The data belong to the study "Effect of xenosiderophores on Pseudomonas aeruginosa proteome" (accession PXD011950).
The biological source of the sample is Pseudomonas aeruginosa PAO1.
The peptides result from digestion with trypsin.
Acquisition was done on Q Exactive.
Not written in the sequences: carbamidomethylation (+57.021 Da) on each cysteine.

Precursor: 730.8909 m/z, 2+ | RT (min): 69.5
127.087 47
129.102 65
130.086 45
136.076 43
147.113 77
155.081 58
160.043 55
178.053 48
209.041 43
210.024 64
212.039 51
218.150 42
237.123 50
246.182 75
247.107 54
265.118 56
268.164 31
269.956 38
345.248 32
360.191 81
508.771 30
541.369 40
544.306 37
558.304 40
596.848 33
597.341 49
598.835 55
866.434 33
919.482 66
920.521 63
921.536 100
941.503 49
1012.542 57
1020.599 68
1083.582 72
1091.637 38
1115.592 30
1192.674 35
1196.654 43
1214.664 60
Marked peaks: 147.11: y1, 218.15: y2, 597.34: y5, 941.50: y8, 1012.54: y9, 1083.58: y10, 1196.65: y11, 598.84: y11²⁺, 265.12: b2, 129.10: y1-H2O, 130.09: y1-NH3, 247.11: b2-H2O, 360.19: b3-H2O, 237.12: a2, 136.08: Y immonium
Peptide call: YTLAADTKHEIAK (very high)
Modifications: none
Precursor error: +0.1 ppm
Backbone bonds with an ion: 7 of 12
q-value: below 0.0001
Protein match: Thioredoxin peroxidase (PA3529, Q9HY81)
Order not fixed by the main ion series: Y1-T2, D6-K8, H9-I11